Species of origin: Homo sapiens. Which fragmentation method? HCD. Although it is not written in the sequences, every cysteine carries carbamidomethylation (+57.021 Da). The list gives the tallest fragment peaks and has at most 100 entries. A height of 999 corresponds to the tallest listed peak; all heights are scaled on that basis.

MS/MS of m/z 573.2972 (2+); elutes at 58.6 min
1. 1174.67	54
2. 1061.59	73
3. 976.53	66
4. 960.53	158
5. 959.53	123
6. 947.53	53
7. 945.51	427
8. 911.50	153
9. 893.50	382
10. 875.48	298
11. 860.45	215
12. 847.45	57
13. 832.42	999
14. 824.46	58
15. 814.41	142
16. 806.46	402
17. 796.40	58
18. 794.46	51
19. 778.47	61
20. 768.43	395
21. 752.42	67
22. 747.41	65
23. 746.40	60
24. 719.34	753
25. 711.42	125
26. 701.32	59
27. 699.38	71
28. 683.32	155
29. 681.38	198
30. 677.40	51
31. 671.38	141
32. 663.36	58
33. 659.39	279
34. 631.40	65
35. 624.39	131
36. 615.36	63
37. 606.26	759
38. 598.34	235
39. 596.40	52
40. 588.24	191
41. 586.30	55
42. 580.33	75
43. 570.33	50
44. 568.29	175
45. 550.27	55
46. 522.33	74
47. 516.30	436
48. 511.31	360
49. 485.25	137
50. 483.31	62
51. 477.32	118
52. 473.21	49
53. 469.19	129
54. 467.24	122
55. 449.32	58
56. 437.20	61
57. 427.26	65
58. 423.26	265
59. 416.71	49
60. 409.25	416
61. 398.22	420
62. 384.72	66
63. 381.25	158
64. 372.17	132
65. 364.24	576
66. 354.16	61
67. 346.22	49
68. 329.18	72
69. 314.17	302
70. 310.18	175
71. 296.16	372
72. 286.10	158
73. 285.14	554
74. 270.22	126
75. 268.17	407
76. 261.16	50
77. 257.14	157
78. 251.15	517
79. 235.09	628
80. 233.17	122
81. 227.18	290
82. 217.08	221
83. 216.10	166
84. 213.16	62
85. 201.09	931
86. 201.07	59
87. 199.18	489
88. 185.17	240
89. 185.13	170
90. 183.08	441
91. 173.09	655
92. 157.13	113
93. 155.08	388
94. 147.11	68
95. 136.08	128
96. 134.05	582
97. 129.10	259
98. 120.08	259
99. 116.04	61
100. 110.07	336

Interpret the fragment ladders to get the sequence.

The precursor sits at m/z 573.2972 with charge 2+, so the neutral mass is 1144.580 Da.

Reading from the C-terminal end, the y series starts at water plus a proton (19.018):
y1 134.05: +115.03 = D
y2 235.09: +101.04 = T
y4 469.19: +234.10 = a gap (could be A + Y, or F + S, or H + P, in either order)
y5 606.26: +137.07 = H
y6 719.34: +113.08 = L/I
y7 832.42: +113.08 = L/I
y8 945.51: +113.09 = L/I
From the last y ion to the intact peptide (MH+): 200.08 = a gap (could be A + E, in either order)

Beginning at a proton (1.007), read the b ions from the N-terminus:
b2 201.09: +200.08 = a gap (could be A + E, in either order)
b3 314.17: +113.08 = L/I
b4 427.26: +113.09 = L/I
b6 677.40: +250.14 = a gap (could be H + L/I, in either order)
b7 824.46: +147.06 = F
b8 911.50: +87.04 = S
From the end of the b ladder to the whole peptide (MH+, less water): 216.08 = a gap (could be D + T, or E + S, in either order)

That gives (200.08 Da)LLLHFSTD; these steps do not settle the rest. L is written for L/I.

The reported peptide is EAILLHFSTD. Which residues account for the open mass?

Gap 200.08 -> EA (200.080)
Total: 1144.576 Da calculated, 1144.580 Da from the precursor.

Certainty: 99%
Fragment annotation: imm(H) 110.07 | y1-H2O 116.04 | imm(F) 120.08 | y1 134.05 | AI-CO internal 157.13 | a2 173.09 | b2-H2O 183.08 | AI internal 185.13 | IL-CO internal 199.18 | b2 201.09 | y2-H2O 217.08 | IL internal 227.18 | y2 235.09 | LH internal 251.15 | HF-CO internal 257.14 | HF internal 285.14 | b3-H2O 296.16 | b3 314.17 | HFS-H2O internal 354.16 | LLH internal 364.24 | HFS internal 372.17 | LHF internal 398.22 | b4-H2O 409.25 | y7++ 416.71 | b4 427.26 | y4 469.19 | HFST internal 473.21 | ILLH internal 477.32 | LHFS internal 485.25 | LLHF internal 511.31 | b5-H2O 522.33 | y5-H2O 588.24 | y5 606.26 | b6-H2O 659.39 | b6 677.40 | y6-H2O 701.32 | y6 719.34 | b7-H2O 806.46 | y7-H2O 814.41 | b7 824.46 | y7 832.42 | b8-H2O 893.50 | b8 911.50 | y8 945.51